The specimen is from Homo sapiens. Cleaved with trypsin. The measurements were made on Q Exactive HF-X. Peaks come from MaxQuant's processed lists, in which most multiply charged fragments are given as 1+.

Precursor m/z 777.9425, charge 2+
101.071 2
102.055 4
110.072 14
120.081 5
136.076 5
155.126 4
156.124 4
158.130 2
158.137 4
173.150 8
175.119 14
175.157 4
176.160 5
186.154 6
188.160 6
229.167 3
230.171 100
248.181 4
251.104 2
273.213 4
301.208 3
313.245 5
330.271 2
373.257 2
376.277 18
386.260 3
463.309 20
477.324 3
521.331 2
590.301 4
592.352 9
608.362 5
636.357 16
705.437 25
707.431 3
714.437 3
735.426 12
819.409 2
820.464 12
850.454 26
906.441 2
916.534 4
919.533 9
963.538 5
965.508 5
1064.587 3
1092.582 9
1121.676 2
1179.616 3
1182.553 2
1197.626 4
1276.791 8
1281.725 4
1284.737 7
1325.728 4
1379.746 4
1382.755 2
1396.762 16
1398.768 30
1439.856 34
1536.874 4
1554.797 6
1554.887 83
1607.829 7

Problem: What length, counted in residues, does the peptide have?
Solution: A total of 9 residues.

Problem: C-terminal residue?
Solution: The residue is lysine (K).

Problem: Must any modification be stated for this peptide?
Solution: Yes, the peptide bears a TMT 6/10/11-plex tag on K3 and a TMT 6/10/11-plex tag on K9.

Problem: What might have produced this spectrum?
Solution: DYK(tmt)VDLESK(tmt), probability 99%

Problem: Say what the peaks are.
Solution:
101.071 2 n/a
102.055 4 Imm-E
110.072 14 n/a
120.081 5 n/a
136.076 5 Imm-Y
155.126 4 n/a
156.124 4 n/a
158.130 2 n/a
158.137 4 n/a
173.150 8 n/a
175.119 14 n/a
175.157 4 n/a
176.160 5 n/a
186.154 6 n/a
188.160 6 n/a
229.167 3 n/a
230.171 100 whole tag
248.181 4 n/a
251.104 2 a2
273.213 4 n/a
301.208 3 n/a
313.245 5 n/a
330.271 2 n/a
373.257 2 n/a
376.277 18 y1
386.260 3 n/a
463.309 20 y2
477.324 3 n/a
521.331 2 n/a
590.301 4 n/a
592.352 9 y3
608.362 5 a3
636.357 16 b3
705.437 25 y4
707.431 3 a4
714.437 3 n/a
735.426 12 b4
819.409 2 n/a
820.464 12 y5
850.454 26 b5
906.441 2 n/a
916.534 4 n/a
919.533 9 y6
963.538 5 b6
965.508 5 n/a
1064.587 3 a7
1092.582 9 b7
1121.676 2 n/a
1179.616 3 b8
1182.553 2 n/a
1197.626 4 n/a
1276.791 8 y7
1281.725 4 n/a
1284.737 7 n/a
1325.728 4 n/a
1379.746 4 n/a
1382.755 2 n/a
1396.762 16 n/a
1398.768 30 n/a
1439.856 34 y8
1536.874 4 n/a
1554.797 6 n/a
1554.887 83 precursor
1607.829 7 n/a

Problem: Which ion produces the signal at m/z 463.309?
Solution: Peak m/z 463.309 -> y2: the last 2 residues (SK), charge 1+.

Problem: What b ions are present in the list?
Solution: b3, b4, b5, b6, b7 and b8.